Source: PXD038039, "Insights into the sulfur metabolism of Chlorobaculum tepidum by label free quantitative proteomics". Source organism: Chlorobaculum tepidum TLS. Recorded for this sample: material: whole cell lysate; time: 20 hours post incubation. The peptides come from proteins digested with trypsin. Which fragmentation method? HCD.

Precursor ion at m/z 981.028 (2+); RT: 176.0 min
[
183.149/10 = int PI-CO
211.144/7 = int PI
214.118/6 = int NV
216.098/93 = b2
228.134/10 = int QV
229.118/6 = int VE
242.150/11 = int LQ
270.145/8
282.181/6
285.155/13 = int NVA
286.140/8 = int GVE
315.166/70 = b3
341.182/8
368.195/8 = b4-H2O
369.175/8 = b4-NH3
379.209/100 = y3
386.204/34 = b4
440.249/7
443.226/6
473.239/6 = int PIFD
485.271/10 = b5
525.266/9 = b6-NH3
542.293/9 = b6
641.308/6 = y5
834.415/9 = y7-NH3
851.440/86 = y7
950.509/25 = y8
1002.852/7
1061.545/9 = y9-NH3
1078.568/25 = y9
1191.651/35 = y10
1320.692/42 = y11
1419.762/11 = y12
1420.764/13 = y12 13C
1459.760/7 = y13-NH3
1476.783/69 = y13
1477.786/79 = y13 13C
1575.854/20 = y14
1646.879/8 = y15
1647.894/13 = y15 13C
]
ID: TNVAVGVELQVPIFDGFR
Confidence in the match: high, 99%
Close rivals: none
Modifications: none
Elemental formula: C90H141N23O26
Calculated monoisotopic mass: 1960.0418 Da
Matched intensity: 95%
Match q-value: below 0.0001
Neutral mass: 1960.041 Da
Residues the ladder does not order: T1-N2, P12-I13, F14-D15, G16-R18